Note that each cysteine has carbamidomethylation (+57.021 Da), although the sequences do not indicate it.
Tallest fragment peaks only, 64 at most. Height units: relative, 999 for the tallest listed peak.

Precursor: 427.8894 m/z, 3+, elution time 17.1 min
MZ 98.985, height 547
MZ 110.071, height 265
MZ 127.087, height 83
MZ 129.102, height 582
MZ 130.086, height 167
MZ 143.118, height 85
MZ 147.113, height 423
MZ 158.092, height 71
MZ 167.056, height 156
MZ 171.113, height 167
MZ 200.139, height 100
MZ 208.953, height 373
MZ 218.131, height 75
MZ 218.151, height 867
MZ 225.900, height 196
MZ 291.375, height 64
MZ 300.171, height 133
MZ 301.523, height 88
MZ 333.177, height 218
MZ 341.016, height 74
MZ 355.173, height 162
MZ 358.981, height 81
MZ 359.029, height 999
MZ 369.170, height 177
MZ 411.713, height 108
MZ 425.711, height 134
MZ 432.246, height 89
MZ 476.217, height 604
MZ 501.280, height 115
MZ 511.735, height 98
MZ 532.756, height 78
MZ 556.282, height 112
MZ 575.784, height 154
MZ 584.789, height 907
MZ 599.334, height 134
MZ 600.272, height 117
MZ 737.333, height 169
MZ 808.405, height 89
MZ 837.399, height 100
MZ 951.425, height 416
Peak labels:
ion	m/z
y1 +K	147.11
y2 +A	218.15
y3 +D	333.18
y4 +V	432.25
y10 2+	556.28
y11 2+ +G	584.79
b2 +LG	171.11
b8 2+	425.71
b10 2+ +VD	532.76
y1-H2O	129.10
y1-NH3	130.09
y2-H2O	200.14
y11-H2O 2+	575.78
a2	143.12
Imm-H	110.07
Candidate: LGADRAEHVDAK
Certainty: 99%
Bonds covered: 6 of 11
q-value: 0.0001
Stretches of unproven order: A3-H8

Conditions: The sample derives from Streptomyces peucetius subsp. caesius. For digestion, trypsin was used. The mass spectrometer used was Q Exactive HF, with HCD as the fragmentation method.